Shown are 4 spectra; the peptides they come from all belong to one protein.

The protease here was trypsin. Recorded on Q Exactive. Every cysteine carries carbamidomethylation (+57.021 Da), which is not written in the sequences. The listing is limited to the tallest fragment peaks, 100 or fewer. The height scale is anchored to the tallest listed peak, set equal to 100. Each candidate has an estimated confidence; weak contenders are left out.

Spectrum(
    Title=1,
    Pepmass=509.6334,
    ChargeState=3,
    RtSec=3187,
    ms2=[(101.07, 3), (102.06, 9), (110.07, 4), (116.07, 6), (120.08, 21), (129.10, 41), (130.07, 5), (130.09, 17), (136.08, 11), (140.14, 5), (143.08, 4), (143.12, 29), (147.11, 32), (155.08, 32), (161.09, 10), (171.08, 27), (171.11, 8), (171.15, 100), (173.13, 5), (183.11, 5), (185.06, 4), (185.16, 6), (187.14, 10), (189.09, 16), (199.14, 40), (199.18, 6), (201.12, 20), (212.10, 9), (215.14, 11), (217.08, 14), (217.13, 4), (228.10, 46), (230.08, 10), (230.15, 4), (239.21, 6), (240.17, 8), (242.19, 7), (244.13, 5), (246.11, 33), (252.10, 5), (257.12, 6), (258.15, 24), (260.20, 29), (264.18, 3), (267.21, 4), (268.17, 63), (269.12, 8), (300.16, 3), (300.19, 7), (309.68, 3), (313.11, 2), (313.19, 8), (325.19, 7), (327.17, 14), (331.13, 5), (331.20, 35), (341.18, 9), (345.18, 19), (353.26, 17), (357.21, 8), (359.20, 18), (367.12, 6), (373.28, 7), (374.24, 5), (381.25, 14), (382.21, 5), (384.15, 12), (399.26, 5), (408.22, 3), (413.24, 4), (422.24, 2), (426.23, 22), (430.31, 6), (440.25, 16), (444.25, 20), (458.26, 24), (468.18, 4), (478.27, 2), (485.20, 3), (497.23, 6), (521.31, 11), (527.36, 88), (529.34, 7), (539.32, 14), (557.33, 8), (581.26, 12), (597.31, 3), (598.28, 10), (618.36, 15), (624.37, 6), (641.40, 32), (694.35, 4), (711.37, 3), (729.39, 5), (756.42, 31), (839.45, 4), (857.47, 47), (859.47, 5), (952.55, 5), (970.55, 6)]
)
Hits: {"VVTSGIITDNPGLLK": "99%"}
Matched peaks: y1-H2O (129.10); y1-NH3 (130.09); y1 (147.11); a2 (171.15); y3++ (187.14); b2 (199.14); int. TSG-H2O (228.10); y2-H2O (242.19); int. TSG (246.11); int. SGI (258.15); y2 (260.20); y5++ (264.18); int. PGL (268.17); int. NPG (269.12); b3 (300.19); int. TDN-H2O (313.11); int. TDN (331.13); int. VTSG (345.18); int. TSGI (359.20); y3 (373.28); int. PGLL (381.25); int. NPGL (382.21); int. DNPG (384.15); b5-H2O (426.23); y4 (430.31); b5 (444.25); y5 (527.36); b6-H2O (539.32); b6 (557.33); y6-NH3 (624.37); y6 (641.40); y7 (756.42); y8 (857.47); y9-H2O (952.55); y9 (970.55)

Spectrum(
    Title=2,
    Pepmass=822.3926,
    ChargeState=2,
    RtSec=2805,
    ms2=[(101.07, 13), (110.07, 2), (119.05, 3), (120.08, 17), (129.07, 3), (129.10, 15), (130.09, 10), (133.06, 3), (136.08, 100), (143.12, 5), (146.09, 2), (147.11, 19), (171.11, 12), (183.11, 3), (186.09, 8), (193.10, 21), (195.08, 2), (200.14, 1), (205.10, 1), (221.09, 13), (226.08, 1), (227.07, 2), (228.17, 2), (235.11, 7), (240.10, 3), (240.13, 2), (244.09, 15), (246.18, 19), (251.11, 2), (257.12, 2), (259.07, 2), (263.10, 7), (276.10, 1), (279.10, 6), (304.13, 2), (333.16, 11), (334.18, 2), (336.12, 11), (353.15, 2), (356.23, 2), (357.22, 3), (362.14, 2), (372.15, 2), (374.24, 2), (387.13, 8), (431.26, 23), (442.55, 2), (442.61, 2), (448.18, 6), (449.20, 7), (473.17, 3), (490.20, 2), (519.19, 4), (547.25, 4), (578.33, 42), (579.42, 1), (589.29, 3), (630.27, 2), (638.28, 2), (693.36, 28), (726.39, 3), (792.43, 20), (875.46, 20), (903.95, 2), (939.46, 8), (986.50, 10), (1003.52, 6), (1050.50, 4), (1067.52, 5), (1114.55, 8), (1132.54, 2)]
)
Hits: {"IGYDQQM(+15.99)VDFGQVK": "99%"}
Matched peaks: imm(Q) (101.07); imm(F) (120.08); y1-H2O (129.10); y1-NH3 (130.09); imm(Y) (136.08); a2 (143.12); y1 (147.11); b2 (171.11); int. GQ (186.09); int. GY-CO (193.10); int. FG (205.10); int. GY (221.09); y2-H2O (228.17); int. DF-CO (235.11); int. DQ (244.09); y2 (246.18); int. YD-CO (251.11); int. QQ (257.12); int. DF (263.10); int. QM(+15.99) (276.10); int. YD (279.10); int. FGQ (333.16); b3 (334.18); int. GYD (336.12); y3-H2O (356.23); y3-NH3 (357.22); int. M(+15.99)VD (362.14); int. DQQ (372.15); y3 (374.24); y4 (431.26); b4 (449.20); int. QM(+15.99)VD (490.20); int. DQQM(+15.99) (519.19); y5 (578.33); y10-H2O++ (589.29); y6 (693.36); y7 (792.43); y8-CH4SO (875.46); y8 (939.46); y9-CH4SO (1003.52); y9-NH3 (1050.50); y9 (1067.52)

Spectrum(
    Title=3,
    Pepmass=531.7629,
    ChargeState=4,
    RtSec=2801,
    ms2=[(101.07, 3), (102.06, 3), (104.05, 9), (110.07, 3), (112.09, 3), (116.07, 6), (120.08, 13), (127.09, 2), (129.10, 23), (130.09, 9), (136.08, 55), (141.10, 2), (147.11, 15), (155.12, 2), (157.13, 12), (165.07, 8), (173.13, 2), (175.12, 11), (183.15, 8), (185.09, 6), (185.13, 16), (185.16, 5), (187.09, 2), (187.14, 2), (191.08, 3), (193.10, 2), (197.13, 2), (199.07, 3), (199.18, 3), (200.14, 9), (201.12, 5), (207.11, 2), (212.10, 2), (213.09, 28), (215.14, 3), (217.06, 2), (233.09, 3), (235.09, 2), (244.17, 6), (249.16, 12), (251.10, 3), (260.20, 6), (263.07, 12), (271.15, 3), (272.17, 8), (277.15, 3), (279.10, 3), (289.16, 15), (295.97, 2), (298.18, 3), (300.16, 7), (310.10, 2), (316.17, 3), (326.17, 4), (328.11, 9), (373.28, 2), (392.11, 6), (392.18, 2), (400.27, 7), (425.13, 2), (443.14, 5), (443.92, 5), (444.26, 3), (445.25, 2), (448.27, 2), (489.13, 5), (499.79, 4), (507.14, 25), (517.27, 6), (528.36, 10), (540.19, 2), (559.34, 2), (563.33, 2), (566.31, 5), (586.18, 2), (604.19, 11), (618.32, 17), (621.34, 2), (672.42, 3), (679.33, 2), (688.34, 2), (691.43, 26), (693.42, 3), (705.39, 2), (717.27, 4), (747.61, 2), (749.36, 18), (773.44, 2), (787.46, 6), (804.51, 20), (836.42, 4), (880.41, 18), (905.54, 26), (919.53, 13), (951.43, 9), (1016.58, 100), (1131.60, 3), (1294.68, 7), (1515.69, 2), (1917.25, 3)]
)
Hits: {"M(+15.99)DEDPILYDPDIYKRPK": "99%"}
Matched peaks: imm(E) (102.06); imm(M) (104.05); imm(R-NH3) (112.09); y1-H2O (129.10); y1-NH3 (130.09); imm(Y) (136.08); y1 (147.11); int. DP-CO (185.09); b2-CH4SO (199.07); int. DP (213.09); y2 (244.17); int. LY-CO (249.16); int. YD-CO (251.10); b2 (263.07); int. LY (277.15); int. YD (279.10); int. DPI (326.17); b3-CH4SO (328.11); b3 (392.11); int. LYD (392.18); y3 (400.27); b4-CH4SO (443.14); int. YKR (448.27); b4-H2O (489.13); y8-H2O++ (499.79); b4 (507.14); y4 (528.36); b5-CH4SO (540.19); y9++ (566.31); b5-H2O (586.18); b5 (604.19); y5 (691.43); b6 (717.27); int. PDIYKR (773.44); y6 (804.51); y7 (919.53); y8 (1016.58); y10 (1294.68)

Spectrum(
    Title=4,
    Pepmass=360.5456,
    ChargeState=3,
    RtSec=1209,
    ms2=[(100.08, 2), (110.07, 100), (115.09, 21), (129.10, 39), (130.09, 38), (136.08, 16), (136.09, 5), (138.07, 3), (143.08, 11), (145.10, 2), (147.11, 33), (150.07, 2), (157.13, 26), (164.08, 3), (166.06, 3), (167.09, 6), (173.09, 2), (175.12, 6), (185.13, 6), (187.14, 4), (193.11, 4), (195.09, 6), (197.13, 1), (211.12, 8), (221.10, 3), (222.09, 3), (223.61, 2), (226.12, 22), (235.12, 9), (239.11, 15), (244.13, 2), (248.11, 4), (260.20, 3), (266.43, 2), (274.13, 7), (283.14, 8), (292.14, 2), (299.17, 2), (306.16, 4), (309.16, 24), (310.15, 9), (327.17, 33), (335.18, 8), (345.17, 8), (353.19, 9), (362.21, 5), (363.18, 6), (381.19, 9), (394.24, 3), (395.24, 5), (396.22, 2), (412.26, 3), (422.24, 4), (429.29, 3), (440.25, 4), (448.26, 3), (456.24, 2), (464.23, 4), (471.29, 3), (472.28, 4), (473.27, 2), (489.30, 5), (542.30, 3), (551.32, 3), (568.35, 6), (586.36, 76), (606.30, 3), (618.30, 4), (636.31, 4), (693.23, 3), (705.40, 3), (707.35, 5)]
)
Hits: {"LAATHPQTIK": "99%"}
Matched peaks: imm(H) (110.07); int. AA-CO (115.09); y1-H2O (129.10); y1-NH3 (130.09); int. AA (143.08); int. AT-CO (145.10); y1 (147.11); a2 (157.13); int. AT (173.09); b2 (185.13); int. TH-CO (211.12); int. TH-H2O (221.10); int. PQ (226.12); int. HP (235.12); int. TH (239.11); int. AAT (244.13); y2 (260.20); int. ATH-H2O (292.14); y8+++ (299.17); int. PQT-H2O (309.16); int. ATH (310.15); int. PQT (327.17); y6++ (362.21); int. HPQ (363.18); int. AATH (381.19); int. PQTI (440.25); y8++ (448.26); int. THPQ (464.23); y4-H2O (471.29); y4-NH3 (472.28); y4 (489.30); y5-H2O (568.35); y5 (586.36)

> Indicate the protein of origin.
(R)-2-hydroxyglutaryl-CoA dehydratase subunit beta (hgdB, A0A0B7GRP3, Treponema phagedenis).

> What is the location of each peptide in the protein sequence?
LAATHPQTIK (183-192), VVTSGIITDNPGLLK (235-249), MDEDPILYDPDIYKRPK (292-308), IGYDQQMVDFGQVK (354-367).

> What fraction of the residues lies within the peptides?
Of 382 residues, they cover 56 (15%).